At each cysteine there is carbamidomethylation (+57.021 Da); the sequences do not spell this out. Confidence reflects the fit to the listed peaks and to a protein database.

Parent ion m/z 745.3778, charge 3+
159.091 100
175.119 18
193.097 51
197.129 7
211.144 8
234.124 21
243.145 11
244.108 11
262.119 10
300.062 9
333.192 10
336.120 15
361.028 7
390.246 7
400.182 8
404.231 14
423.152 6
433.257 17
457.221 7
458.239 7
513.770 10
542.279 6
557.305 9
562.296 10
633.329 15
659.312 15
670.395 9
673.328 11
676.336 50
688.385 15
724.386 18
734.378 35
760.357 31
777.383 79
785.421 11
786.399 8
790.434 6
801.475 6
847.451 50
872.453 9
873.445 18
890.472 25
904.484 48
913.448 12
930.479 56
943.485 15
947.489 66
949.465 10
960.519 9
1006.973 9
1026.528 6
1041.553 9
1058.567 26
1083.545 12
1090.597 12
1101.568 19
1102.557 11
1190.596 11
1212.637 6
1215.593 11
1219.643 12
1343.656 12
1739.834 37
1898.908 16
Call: IPVFNVDSATGWGLTNESK(+43.01)R
Reliability: good, 90%
Alternatives: none in contention
Modified residues: carbamylation on K19
Elemental formula: C98H152N28O32
Bonds covered: 14 of 19
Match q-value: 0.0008
Species: Pseudomonas aeruginosa
Precursor neutral mass: 2233.112 Da
Order taken from the database: I1-P2, V3-V6, S18-K19
Fragment matches:
* 159.091 = imm(W)
* 777.383 = y6
* 947.489 = y8
* 676.336 = y5
* 760.357 = y6-NH3
* 890.472 = y7
* 234.124 = internal FN-CO
* 1101.568 = b11
* 175.119 = y1
* 873.445 = y7-NH3
* 433.257 = y3
* 943.485 = b9
* 659.312 = y5-NH3
* 1083.545 = b11-H2O
* 785.421 = b7
* 1190.596 = y10
* 244.108 = internal GW
* 673.328 = y12-NH3++
* 262.119 = internal FN
* 562.296 = y4
* 872.453 = b8
* 557.305 = internal PVFNV
* 670.395 = b6
* 211.144 = b2
* 197.129 = internal PV
* 458.239 = internal PVFN
* 1026.528 = b10-H2O

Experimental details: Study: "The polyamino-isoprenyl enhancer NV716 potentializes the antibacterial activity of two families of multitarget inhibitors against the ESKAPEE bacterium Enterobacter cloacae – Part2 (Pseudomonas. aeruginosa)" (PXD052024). The sample derives from Pseudomonas aeruginosa BWHPSA046. Recorded for this sample: strain: PAO1; material: total cell lysate; extract: streptavidin enrichment of desthiobiotin-clicked proteins. The protein sample was treated with trypsin for digestion. Instrument used: Q Exactive Plus. Where isotope peaks gave a fragment's charge, it was converted to its singly charged m/z.